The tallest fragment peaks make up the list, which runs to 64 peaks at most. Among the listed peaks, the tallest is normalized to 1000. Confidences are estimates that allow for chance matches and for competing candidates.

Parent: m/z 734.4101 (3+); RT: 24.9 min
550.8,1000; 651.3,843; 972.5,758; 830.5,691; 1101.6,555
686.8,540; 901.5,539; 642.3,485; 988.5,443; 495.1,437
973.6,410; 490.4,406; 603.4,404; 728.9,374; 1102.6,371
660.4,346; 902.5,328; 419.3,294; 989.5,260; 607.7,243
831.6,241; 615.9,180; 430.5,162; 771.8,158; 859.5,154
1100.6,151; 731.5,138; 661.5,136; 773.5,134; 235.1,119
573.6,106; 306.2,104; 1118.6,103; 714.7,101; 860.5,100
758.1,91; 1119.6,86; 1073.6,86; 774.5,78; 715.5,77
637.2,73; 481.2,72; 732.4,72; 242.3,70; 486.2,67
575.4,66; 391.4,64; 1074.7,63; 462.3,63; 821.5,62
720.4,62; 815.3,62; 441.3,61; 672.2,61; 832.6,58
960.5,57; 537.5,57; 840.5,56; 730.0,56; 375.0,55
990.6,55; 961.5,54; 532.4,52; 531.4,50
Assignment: LGRGFSLQELKAAGISQAQAR
Est. probability: 99%
Modifications: none
Elemental formula: C95H161N31O29
Error: +0.4 ppm
Backbone bonds with an ion: 10 of 20
Protein match: Large ribosomal subunit protein eL13 (rpl-13, P91128)
Neutral mass: 2200.208 Da
Marked peaks:
550.8: y11^2
651.3: b12^2
972.5: y10
830.5: y8
1101.6: b10
686.8: b13^2
901.5: y9
988.5: b9
495.1: b9^2
973.6: y10 isotope
1102.6: b10 isotope
660.4: y6
902.5: y9 isotope
989.5: b9 isotope
607.7: y12^2
831.6: y8 isotope
430.5: b8^2
771.8: b15^2
859.5: b8
1100.6: y11
731.5: b7
661.5: y6 isotope
773.5: y7
714.7: b14^2
860.5: b8 isotope
774.5: y7 isotope
732.4: b7 isotope
960.5: a9
531.4: b5

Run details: Species of origin: Caenorhabditis elegans. The sample: strain: N2; genotype: wild type; material: whole worms; time: young adult; extract: amyloid enrichment (water-recovered, NaCl-precipitated insoluble fraction). Digestion: trypsin. MS instrument: Orbitrap Fusion Lumos | fragmentation: HCD. Fragments were measured at unit resolution, so match them within 0.5 m/z.